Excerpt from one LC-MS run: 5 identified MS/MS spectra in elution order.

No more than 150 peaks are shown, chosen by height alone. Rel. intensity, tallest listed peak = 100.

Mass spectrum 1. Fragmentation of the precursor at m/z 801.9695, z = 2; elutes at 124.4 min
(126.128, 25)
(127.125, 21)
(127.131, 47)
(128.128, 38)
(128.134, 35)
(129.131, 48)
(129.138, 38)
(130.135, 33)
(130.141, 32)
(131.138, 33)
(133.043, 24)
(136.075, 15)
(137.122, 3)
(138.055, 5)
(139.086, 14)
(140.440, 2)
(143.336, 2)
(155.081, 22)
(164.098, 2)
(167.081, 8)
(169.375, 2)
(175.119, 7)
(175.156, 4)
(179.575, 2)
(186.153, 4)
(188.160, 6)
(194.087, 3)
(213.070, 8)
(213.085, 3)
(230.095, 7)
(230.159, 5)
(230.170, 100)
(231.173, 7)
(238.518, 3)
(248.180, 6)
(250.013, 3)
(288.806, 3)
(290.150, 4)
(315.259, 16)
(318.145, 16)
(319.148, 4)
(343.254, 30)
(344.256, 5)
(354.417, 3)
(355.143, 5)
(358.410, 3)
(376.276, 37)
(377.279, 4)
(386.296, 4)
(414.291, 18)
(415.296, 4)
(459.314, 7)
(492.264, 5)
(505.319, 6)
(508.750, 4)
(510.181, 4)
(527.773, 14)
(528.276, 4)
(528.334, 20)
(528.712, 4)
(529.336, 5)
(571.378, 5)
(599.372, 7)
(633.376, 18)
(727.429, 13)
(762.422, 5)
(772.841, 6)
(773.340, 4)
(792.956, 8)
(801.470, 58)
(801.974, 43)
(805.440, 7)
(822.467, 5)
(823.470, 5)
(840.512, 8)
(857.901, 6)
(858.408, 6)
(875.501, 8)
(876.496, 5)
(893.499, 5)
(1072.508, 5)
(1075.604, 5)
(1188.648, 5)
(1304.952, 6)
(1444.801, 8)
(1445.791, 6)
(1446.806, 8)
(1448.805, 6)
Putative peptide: (+229.16)-LANAQLEGAEK(+229.16) via the M+1 peak, probability 0.99
Species: Homo sapiens; Observed mass: 1601.924 Da (M+1 peak)
Identified fragments: 230.170 (cleaved tag); 801.470 (precursor(2+)); 129.131 (tag reporter); 127.131 (tag reporter); 801.974 (precursor(2+) 13C); 128.128 (tag reporter); 129.138 (tag reporter); 376.276 (y1); 128.134 (tag reporter); 130.135 (tag reporter); 131.138 (tag reporter); 130.141 (tag reporter); 343.254 (b1); 126.128 (tag reporter); 127.125 (tag reporter); 528.334 (b3); 414.291 (b2); 633.376 (y4); 315.259 (a1); 727.429 (b5); 840.512 (b6); 792.956 (precursor-NH3(2+)); 875.501 (y6); 231.173 (cleaved tag 13C); 599.372 (b4); 505.319 (y2); 529.336 (b3 13C); 571.378 (a4); 762.422 (y5); 1188.648 (y9); 344.256 (b1 13C); 377.279 (y1 13C); 386.296 (a2); 415.296 (b2 13C)

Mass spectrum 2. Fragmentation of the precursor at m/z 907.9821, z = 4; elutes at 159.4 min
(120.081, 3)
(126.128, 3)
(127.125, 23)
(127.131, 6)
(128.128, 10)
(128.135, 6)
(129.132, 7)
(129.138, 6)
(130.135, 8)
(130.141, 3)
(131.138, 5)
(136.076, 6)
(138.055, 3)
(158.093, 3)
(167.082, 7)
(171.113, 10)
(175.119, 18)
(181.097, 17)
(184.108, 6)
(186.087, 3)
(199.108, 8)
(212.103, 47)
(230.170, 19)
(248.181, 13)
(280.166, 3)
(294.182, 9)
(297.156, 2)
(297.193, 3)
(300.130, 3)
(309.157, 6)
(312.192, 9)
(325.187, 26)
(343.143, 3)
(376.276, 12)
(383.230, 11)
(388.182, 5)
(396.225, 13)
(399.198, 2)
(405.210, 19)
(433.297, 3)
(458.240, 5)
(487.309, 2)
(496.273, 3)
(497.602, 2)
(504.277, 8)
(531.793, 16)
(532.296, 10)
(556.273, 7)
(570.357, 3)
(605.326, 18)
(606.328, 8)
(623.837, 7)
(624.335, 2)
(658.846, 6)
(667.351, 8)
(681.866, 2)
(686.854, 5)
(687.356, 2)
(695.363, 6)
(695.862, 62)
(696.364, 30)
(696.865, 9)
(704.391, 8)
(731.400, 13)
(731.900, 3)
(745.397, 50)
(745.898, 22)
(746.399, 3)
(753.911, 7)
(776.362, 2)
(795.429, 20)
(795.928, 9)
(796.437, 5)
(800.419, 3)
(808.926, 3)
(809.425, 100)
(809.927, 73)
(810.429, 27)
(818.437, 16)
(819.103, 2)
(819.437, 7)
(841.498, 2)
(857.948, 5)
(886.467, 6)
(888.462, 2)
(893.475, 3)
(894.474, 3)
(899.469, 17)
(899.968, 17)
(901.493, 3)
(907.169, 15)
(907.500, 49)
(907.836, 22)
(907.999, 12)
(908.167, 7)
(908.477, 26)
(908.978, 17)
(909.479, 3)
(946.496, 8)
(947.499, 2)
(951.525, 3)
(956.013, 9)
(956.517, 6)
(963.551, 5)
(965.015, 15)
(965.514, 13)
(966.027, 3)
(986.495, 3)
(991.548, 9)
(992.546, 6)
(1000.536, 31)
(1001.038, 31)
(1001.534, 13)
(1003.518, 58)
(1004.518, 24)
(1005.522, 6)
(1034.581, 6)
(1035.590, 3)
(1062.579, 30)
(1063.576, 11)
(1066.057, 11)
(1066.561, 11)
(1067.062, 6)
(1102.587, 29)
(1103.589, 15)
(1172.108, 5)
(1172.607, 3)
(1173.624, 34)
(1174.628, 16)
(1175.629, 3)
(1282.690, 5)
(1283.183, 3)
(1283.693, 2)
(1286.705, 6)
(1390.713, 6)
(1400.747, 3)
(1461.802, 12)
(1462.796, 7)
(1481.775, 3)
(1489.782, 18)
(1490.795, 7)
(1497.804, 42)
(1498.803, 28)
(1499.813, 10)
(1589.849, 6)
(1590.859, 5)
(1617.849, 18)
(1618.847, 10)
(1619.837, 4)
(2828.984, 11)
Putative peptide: (+229.16)-ERESFLAPSSGVQPTLAMPNIAVGQNVTVTER via the M+1 peak, probability 0.99
Species: Homo sapiens; Observed mass: 3627.899 Da (M+1 peak)
Identified fragments: 809.425 (b13(2+)); 809.927 (b13(2+) 13C); 695.862 (b11(2+)); 1003.518 (y9); 745.397 (b12(2+)); 212.103 (internal PN); 1497.804 (y14); 1173.624 (y11); 1000.536 (b17(2+)); 1001.038 (b17(2+) 13C); 1062.579 (b7); 696.364 (b11(2+) 13C); 1102.587 (y10); 1498.803 (y14 13C); 810.429 (b13(2+) 13C2); 325.187 (internal VQP); 1004.518 (y9 13C); 127.125 (tag reporter); 745.898 (b12(2+) 13C); 230.170 (cleaved tag); 405.210 (y3); 1489.782 (b12); 1617.849 (b13); 605.326 (y5); 175.119 (y1); 899.968 (b15-H2O(2+) 13C); 899.469 (b15-H2O(2+)); 181.097 (internal PT-H2O); 531.793 (b7(2+)); 1174.628 (y11 13C); 818.437 (y7); 1103.589 (y10 13C); 965.015 (b16(2+)); 1001.534 (b17(2+) 13C2); 396.225 (internal PNIA); 965.514 (b16(2+) 13C); 383.230 (internal PTLA); 1063.576 (b7 13C); 1066.561 (b18(2+) 13C); 1066.057 (b18(2+)); 128.128 (tag reporter); 171.113 (internal AV); 1499.813 (y14 13C2); 532.296 (b7(2+) 13C); 1618.847 (b13 13C); 312.192 (internal PTL); 956.013 (b16-H2O(2+)); 991.548 (b6); 294.182 (internal PTL-H2O); 696.865 (b11(2+) 13C2); 946.496 (y8); 606.328 (y5 13C); 704.391 (y6); 199.108 (internal PT); 504.277 (y4); 667.351 (b10(2+)); 130.135 (tag reporter); 556.273 (internal PSSGVQ); 129.132 (tag reporter); 1490.795 (b12 13C); 623.837 (b9(2+)); 819.437 (y7 13C); 1589.849 (a13); 127.131 (tag reporter); 1005.522 (y9 13C2); 1067.062 (b18(2+) 13C2); 992.546 (b6 13C); 1286.705 (y12); 129.138 (tag reporter); 956.517 (b16-H2O(2+) 13C); 1034.581 (a7); 1390.713 (b11); 184.108 (internal PN-CO); 128.135 (tag reporter); 131.138 (tag reporter); 686.854 (b11-H2O(2+)); 963.551 (a6); 1590.859 (a13 13C); 388.182 (y3-NH3); 857.948 (b14(2+)); 1619.837 (b13 13C2); 120.081 (imm(F)); 126.128 (tag reporter); 130.141 (tag reporter); 186.087 (internal GQ); 986.495 (y9-NH3); 746.399 (b12(2+) 13C2); 800.419 (y7-H2O); 496.273 (b6(2+)); 1035.590 (a7 13C); 300.130 (internal GQN); 343.143 (internal MPN); 1400.747 (y13); 158.093 (y1-NH3); 1175.629 (y11 13C2); 947.499 (y8 13C); 624.335 (b9(2+) 13C); 399.198 (internal VGQN); 687.356 (b11-H2O(2+) 13C)

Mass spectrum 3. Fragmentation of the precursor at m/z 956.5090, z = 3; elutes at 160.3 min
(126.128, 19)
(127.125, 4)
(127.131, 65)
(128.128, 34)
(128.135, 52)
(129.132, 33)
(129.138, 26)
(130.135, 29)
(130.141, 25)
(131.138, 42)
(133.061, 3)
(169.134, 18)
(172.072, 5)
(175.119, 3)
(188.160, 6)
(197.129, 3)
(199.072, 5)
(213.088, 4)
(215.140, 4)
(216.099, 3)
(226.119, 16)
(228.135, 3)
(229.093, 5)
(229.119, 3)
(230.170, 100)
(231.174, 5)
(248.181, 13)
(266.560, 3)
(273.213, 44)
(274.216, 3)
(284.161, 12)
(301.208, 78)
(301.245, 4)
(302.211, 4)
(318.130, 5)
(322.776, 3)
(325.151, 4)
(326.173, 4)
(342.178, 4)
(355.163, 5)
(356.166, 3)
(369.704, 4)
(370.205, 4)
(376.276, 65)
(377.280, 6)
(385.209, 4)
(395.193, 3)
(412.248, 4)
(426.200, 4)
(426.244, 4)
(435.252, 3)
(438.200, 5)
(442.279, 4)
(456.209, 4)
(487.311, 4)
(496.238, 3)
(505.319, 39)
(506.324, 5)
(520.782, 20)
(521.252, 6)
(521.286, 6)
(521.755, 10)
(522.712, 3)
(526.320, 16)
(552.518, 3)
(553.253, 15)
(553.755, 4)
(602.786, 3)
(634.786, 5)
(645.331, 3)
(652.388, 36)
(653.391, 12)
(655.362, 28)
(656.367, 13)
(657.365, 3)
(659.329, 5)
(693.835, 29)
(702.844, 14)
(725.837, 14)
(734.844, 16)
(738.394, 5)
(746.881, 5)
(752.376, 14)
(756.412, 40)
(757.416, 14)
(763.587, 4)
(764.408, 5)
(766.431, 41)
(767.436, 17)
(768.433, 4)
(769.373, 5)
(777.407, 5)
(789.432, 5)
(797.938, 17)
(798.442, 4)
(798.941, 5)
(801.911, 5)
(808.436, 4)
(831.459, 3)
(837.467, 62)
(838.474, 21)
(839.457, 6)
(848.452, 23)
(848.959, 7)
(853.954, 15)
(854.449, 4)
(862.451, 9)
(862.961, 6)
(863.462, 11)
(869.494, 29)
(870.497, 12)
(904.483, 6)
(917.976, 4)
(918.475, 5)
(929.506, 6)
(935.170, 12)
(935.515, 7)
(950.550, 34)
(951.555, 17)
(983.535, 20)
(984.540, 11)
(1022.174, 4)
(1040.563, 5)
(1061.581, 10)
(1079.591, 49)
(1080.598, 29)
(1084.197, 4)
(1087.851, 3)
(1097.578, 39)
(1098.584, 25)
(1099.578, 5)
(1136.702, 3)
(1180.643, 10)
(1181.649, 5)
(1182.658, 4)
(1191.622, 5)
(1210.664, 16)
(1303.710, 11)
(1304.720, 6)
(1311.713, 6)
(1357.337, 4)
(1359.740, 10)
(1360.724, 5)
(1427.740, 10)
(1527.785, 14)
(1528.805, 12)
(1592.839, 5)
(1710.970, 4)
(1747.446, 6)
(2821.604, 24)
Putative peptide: (+229.16)-APQETLNGGITDM(+15.99)LTELANFEK(+229.16) via the M+1 peak, probability 0.90
Species: Homo sapiens; Observed mass: 2866.505 Da (M+1 peak)
Identified fragments: 230.170 (cleaved tag); 301.208 (b1); 376.276 (y1); 127.131 (tag reporter); 837.467 (y5); 128.135 (tag reporter); 1079.591 (y7); 273.213 (a1); 131.138 (tag reporter); 766.431 (y4); 756.412 (b5); 1097.578 (b9); 505.319 (y2); 652.388 (y3); 950.550 (y6); 128.128 (tag reporter); 129.132 (tag reporter); 869.494 (b6); 130.135 (tag reporter); 1080.598 (y7 13C); 655.362 (b4); 129.138 (tag reporter); 130.141 (tag reporter); 1098.584 (b9 13C); 838.474 (y5 13C); 983.535 (b7); 126.128 (tag reporter); 767.436 (y4 13C); 951.555 (y6 13C); 526.320 (b3); 226.119 (internal PQ); 1210.664 (b10); 757.416 (b5 13C); 656.367 (b4 13C); 870.497 (b6 13C); 653.391 (y3 13C); 984.540 (b7 13C); 1061.581 (y7-H2O); 1180.643 (y8); 1311.713 (b11); 377.280 (y1 13C); 1181.649 (y8 13C); 1040.563 (b8); 229.093 (internal NGG); 231.174 (cleaved tag 13C); 506.324 (y2 13C); 738.394 (b5-H2O); 1592.839 (y12-CH4SO); 1099.578 (b9 13C2); 355.163 (internal PQE); 172.072 (internal NG); 127.125 (tag reporter); 1182.658 (y8 13C2); 302.211 (b1 13C); 487.311 (y2-H2O); 342.178 (internal LNGG); 768.433 (y4 13C2); 456.209 (internal PQET); 215.140 (internal TL); 228.135 (internal LN); 197.129 (internal TL-H2O); 657.365 (b4 13C2); 274.216 (a1 13C)

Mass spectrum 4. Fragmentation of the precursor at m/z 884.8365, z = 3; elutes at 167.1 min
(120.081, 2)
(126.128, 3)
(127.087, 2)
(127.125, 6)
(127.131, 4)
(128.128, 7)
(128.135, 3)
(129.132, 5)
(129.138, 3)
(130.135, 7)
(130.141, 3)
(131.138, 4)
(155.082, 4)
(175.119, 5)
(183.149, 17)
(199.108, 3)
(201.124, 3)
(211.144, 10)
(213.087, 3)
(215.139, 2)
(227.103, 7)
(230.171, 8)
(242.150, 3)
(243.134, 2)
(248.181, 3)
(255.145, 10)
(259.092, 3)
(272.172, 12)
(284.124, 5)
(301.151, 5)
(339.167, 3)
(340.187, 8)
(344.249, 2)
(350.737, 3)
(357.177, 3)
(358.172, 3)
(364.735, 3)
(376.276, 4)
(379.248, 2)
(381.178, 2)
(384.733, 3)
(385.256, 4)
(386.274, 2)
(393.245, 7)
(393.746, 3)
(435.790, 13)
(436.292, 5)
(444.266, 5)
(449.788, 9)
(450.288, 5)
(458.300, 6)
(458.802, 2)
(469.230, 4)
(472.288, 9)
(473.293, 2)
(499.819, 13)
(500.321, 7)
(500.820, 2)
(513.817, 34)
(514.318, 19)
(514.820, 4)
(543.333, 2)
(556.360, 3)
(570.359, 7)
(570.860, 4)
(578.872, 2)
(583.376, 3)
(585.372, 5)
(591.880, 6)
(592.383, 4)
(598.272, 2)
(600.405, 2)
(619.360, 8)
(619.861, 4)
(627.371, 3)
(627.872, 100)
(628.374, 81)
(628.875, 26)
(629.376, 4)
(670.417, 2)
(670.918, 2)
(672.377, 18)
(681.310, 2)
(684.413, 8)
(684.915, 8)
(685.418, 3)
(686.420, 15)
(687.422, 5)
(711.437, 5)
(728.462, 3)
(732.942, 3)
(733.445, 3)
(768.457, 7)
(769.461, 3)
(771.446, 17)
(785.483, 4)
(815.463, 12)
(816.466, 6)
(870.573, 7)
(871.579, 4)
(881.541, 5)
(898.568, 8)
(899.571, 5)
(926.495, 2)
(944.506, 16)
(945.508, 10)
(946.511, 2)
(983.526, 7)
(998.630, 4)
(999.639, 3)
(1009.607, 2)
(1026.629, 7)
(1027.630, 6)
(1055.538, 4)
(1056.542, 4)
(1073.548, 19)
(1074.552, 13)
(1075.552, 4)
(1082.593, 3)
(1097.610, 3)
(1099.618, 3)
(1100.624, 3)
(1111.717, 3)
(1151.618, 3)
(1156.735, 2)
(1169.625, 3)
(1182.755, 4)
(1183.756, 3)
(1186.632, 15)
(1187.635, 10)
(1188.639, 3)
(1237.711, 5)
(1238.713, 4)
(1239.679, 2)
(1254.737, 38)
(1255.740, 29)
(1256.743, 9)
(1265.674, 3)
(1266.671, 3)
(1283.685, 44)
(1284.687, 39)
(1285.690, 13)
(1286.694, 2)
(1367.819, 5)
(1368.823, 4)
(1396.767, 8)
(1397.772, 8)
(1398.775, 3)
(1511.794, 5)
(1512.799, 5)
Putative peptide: (+229.16)-RTLQGLQLDLPLEEETLSLPR via the M+2 peak, probability 0.99
Species: Homo sapiens; Observed mass: 2651.488 Da (M+2 peak)
Identified fragments: 627.872 (b9(2+)); 628.374 (b9(2+) 13C); 1283.685 (y11); 1284.687 (y11 13C); 1254.737 (b9); 513.817 (b7(2+)); 1255.740 (b9 13C); 628.875 (b9(2+) 13C2); 1073.548 (y9); 514.318 (b7(2+) 13C); 183.149 (internal LP-CO); 944.506 (y8); 686.420 (y6); 1186.632 (y10); 1074.552 (y9 13C); 1285.690 (y11 13C2); 272.172 (y2); 815.463 (y7); 1187.635 (y10 13C); 211.144 (internal LP); 255.145 (y2-NH3); 945.508 (y8 13C); 472.288 (y4); 449.788 (b6(2+)); 1256.743 (b9 13C2); 898.568 (b6); 1397.772 (y12 13C); 684.413 (b10(2+)); 1396.767 (y12); 619.360 (b9-NH3(2+)); 230.171 (cleaved tag); 340.187 (internal PLE); 684.915 (b10(2+) 13C); 870.573 (a6); 1026.629 (b7); 393.245 (b5(2+)); 130.135 (tag reporter); 128.128 (tag reporter); 570.359 (b8(2+)); 768.457 (b5-NH3); 127.125 (tag reporter); 816.466 (y7 13C); 1027.630 (b7 13C); 585.372 (y5); 175.119 (y1); 687.422 (y6 13C); 1512.799 (y13 13C); 1367.819 (b10); 1237.711 (b9-NH3); 899.571 (b6 13C); 1511.794 (y13); 881.541 (b6-NH3); 711.437 (b4-NH3); 450.288 (b6(2+) 13C); 129.132 (tag reporter); 570.860 (b8(2+) 13C); 619.861 (b9-NH3(2+) 13C); 1055.538 (y9-H2O); 785.483 (b5); 1368.823 (b10 13C); 514.820 (b7(2+) 13C2); 469.230 (internal PLEE); 1238.713 (b9-NH3 13C); 871.579 (a6 13C); 998.630 (a7); 629.376 (b9(2+) 13C3); 127.131 (tag reporter); 131.138 (tag reporter); 1075.552 (y9 13C2); 1056.542 (y9-H2O 13C); 385.256 (y3); 129.138 (tag reporter); 364.735 (b4(2+)); 130.141 (tag reporter); 583.376 (b3-NH3); 1188.639 (y10 13C2); 769.461 (b5-NH3 13C); 357.177 (internal QLD); 685.418 (b10(2+) 13C2); 733.445 (b11(2+) 13C); 1398.775 (y12 13C2); 1082.593 (y19(2+)); 728.462 (b4); 1266.671 (y11-H2O 13C); 128.135 (tag reporter); 732.942 (b11(2+)); 393.746 (b5(2+) 13C); 259.092 (internal EE); 242.150 (internal LQ); 384.733 (b5-NH3(2+)); 999.639 (a7 13C); 1265.674 (y11-H2O); 201.124 (internal LS); 126.128 (tag reporter); 926.495 (y8-H2O); 946.511 (y8 13C2); 600.405 (b3); 598.272 (internal PLEEE); 1009.607 (b7-NH3); 1286.694 (y11 13C3); 473.293 (y4 13C); 386.274 (b1); 215.139 (internal TL); 243.134 (internal LE)

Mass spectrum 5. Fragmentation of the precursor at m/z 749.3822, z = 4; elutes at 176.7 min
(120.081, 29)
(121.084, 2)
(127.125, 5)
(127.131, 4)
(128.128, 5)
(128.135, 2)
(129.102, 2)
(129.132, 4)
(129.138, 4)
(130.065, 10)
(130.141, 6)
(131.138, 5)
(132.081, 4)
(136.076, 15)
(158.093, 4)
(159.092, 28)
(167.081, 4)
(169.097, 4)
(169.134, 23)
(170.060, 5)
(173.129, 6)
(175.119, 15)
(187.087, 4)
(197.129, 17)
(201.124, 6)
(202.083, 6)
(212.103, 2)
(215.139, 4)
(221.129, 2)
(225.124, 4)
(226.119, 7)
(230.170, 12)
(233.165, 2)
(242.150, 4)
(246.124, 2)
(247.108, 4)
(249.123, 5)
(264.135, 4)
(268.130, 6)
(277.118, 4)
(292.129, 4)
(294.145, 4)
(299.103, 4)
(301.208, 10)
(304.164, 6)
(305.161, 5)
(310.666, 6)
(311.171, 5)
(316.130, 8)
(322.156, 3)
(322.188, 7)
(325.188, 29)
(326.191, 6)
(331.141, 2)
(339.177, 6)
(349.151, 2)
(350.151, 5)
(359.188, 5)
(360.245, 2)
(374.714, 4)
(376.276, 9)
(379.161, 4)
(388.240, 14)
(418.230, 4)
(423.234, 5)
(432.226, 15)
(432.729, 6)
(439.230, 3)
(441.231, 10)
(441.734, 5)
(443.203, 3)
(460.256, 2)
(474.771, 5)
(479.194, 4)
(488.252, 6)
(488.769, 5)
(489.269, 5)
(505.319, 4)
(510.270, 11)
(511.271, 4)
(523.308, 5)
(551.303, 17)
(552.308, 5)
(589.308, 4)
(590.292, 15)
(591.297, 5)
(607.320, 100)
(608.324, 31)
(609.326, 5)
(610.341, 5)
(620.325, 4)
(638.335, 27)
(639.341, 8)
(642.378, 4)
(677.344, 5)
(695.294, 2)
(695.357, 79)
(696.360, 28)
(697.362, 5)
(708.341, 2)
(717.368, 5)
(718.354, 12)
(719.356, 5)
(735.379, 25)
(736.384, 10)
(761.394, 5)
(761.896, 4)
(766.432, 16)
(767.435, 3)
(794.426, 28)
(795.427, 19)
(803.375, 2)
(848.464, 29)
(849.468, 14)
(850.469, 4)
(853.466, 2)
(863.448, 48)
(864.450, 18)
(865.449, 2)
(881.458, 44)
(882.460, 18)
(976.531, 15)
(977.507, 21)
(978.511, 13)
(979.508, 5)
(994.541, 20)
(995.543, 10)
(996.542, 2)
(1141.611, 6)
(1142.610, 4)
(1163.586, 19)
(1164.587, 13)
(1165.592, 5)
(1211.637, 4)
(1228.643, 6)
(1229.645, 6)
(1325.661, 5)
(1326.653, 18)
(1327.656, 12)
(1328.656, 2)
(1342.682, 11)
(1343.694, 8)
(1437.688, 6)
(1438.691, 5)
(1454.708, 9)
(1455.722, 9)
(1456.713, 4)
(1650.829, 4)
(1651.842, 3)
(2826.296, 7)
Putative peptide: (+229.16)-ASYSGVSLFSNPVQYWEIQPSTFR via the M+2 peak, probability 0.99
Species: Homo sapiens; Observed mass: 2993.500 Da (M+2 peak)
Identified fragments: 607.320 (y5); 695.357 (b5); 863.448 (b7-H2O); 881.458 (b7); 608.324 (y5 13C); 325.188 (internal PVQ); 848.464 (y7); 120.081 (imm(F)); 794.426 (b6); 696.360 (b5 13C); 159.092 (imm(W)); 638.335 (b4); 735.379 (y6); 169.134 (internal PV-CO); 977.507 (y8); 994.541 (b8); 1163.586 (y9); 795.427 (b6 13C); 1326.653 (y10); 864.450 (b7-H2O 13C); 882.460 (b7 13C); 551.303 (b3); 197.129 (internal PV); 766.432 (a6); 136.076 (imm(Y)); 590.292 (y5-NH3); 976.531 (b8-H2O); 175.119 (y1); 388.240 (b2); 849.468 (y7 13C); 978.511 (y8 13C); 1164.587 (y9 13C); 1327.656 (y10 13C); 718.354 (y6-NH3); 230.170 (cleaved tag); 510.270 (y4); 1342.682 (b11); 736.384 (y6 13C); 301.208 (b1); 995.543 (b8 13C); 1454.708 (y11); 1455.722 (y11 13C); 639.341 (b4 13C); 316.130 (internal WE); 1343.694 (b11 13C); 226.119 (internal QP); 322.188 (y2); 326.191 (internal PVQ 13C); 173.129 (internal SL-CO); 201.124 (internal SL); 130.141 (tag reporter); 1228.643 (b10); 1141.611 (b9); 304.164 (y5(2+)); 202.083 (internal SN); 1437.688 (y11-NH3); 488.252 (internal PVQY); 1229.645 (b10 13C); 1165.592 (y9 13C2); 249.123 (internal TF); 127.125 (tag reporter); 552.308 (b3 13C); 717.368 (y6-H2O); 1438.691 (y11-NH3 13C); 350.151 (internal YW); 719.356 (y6-NH3 13C); 311.171 (internal NPV); 359.188 (y6-H2O(2+)); 523.308 (a3); 1325.661 (b11-NH3); 610.341 (a4); 697.362 (b5 13C2); 609.326 (y5 13C2); 591.297 (y5-NH3 13C); 423.234 (y3); 979.508 (y8 13C2); 131.138 (tag reporter); 677.344 (b5-H2O); 305.161 (y2-NH3); 128.128 (tag reporter); 158.093 (y1-NH3); 1142.610 (b9 13C); 292.129 (internal QY); 264.135 (internal QY-CO); 242.150 (internal IQ); 589.308 (y5-H2O); 850.469 (y7 13C2); 620.325 (b4-H2O); 129.138 (tag reporter); 511.271 (y4 13C); 479.194 (internal YWE); 127.131 (tag reporter); 1650.829 (y13); 129.132 (tag reporter); 439.230 (internal NPVQ); 322.156 (internal YW-CO); 767.435 (a6 13C); 1651.842 (y13 13C); 853.466 (a7); 349.151 (internal FSN); 803.375 (internal PVQYWE); 221.129 (internal TF-CO); 331.141 (internal FSN-H2O); 1328.656 (y10 13C2); 996.542 (b8 13C2); 121.084 (imm(F) 13C); 360.245 (a2); 212.103 (internal NP); 128.135 (tag reporter); 865.449 (b7-H2O 13C2)

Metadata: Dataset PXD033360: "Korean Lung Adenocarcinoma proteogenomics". Source species: Homo sapiens. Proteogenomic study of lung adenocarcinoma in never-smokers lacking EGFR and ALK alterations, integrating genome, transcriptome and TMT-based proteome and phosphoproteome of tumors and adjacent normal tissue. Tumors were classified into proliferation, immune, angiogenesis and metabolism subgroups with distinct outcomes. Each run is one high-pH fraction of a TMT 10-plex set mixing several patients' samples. Conditions of this sample: material: lung tissue; clinical group: never-smoker lung adenocarcinoma without EGFR or ALK alteration; extract: tryptic peptides, high-pH reversed-phase fraction, global proteome; fraction: 16. Enzyme: trypsin. Instrument: Q Exactive, HCD.